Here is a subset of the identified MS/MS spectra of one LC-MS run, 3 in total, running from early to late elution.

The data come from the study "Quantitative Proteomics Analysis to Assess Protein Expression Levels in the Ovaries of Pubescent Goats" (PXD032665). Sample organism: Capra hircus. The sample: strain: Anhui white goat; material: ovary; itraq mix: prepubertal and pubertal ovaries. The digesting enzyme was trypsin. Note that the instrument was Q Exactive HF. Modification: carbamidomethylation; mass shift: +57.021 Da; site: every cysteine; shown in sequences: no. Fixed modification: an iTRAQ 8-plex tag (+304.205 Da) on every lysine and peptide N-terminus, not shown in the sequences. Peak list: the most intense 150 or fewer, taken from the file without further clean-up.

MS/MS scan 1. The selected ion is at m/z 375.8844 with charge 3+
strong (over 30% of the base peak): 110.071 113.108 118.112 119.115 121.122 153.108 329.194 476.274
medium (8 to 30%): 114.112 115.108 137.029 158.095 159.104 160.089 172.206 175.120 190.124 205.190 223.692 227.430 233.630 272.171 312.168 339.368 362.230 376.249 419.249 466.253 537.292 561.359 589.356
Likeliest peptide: GGGIAHGPR
Confidence in the match: 99%
Matched intensity: 73%
Bond coverage: 8 of 8
Species: Capra hircus
Explained peaks: 110.071 = H immonium, 113.108 = reporter, 114.112 = reporter, 115.108 = reporter, 118.112 = reporter, 119.115 = reporter, 121.122 = reporter, 158.095 = y1-NH3+, 175.120 = y1+, 233.630 = y4++, 272.171 = y2+, 312.168 = y3-NH3+, 329.194 = y3+, 362.230 = b1+, 419.249 = b2+, 466.253 = y4+, 476.274 = b3+, 537.292 = y5+, 589.356 = b4+

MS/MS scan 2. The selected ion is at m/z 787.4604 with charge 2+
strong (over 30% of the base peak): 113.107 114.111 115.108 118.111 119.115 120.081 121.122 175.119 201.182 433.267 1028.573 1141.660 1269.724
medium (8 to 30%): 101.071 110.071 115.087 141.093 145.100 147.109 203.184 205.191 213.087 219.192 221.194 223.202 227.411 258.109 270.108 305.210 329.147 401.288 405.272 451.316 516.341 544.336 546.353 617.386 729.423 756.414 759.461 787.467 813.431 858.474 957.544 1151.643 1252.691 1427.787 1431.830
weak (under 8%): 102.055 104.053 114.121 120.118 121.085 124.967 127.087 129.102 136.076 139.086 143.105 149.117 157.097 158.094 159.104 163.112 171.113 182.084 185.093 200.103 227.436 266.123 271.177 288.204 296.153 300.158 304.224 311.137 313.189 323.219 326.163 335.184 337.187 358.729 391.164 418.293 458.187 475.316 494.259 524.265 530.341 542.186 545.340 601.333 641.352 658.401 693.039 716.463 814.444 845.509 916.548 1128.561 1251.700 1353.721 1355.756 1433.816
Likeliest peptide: QIAVEAQEILR
Confidence in the match: 99%
Matched intensity: 61%
Bond coverage: 10 of 10
Explained peaks: 101.071 = Q immonium, 102.055 = E immonium, 113.107 = reporter, 114.111 = reporter, 114.121 = reporter, 115.108 = reporter, 118.111 = reporter, 119.115 = reporter, 120.118 = reporter, 121.122 = reporter, 158.094 = y1-NH3+, 175.119 = y1+, 271.177 = y2-NH3+, 288.204 = y2+, 300.158 = internal AVE, 311.137 = internal EAQ-H2O, 329.147 = internal EAQ, 401.288 = y3+, 405.272 = a1+, 433.267 = b1+, 458.187 = internal EAQE, 530.341 = y4+, 546.353 = b2+, 617.386 = b3+, 641.352 = y5-NH3+, 658.401 = y5+, 716.463 = b4+, 729.423 = y6+, 787.467 = precursor++, 845.509 = b5+, 858.474 = y7+, 916.548 = b6+, 957.544 = y8+, 1028.573 = y9+, 1141.660 = y10+, 1269.724 = b9-NH3+

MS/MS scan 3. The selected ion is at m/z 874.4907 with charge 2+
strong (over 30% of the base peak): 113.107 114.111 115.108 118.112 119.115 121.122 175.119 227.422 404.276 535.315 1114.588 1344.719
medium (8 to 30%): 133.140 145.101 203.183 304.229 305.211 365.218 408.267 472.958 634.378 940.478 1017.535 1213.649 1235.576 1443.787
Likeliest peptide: VMVPPAVAFELDR
Confidence in the match: 90%
Matched intensity: 81%
Bond coverage: 5 of 12
Species: Capra hircus
Explained peaks: 113.107 = reporter, 114.111 = reporter, 115.108 = reporter, 118.112 = reporter, 119.115 = reporter, 121.122 = reporter, 175.119 = y1+, 305.211 = intact tag, 365.218 = internal VPPA, 404.276 = b1+, 535.315 = b2+, 634.378 = b3+, 1017.535 = y9+, 1114.588 = y10+, 1213.649 = y11+, 1344.719 = y12+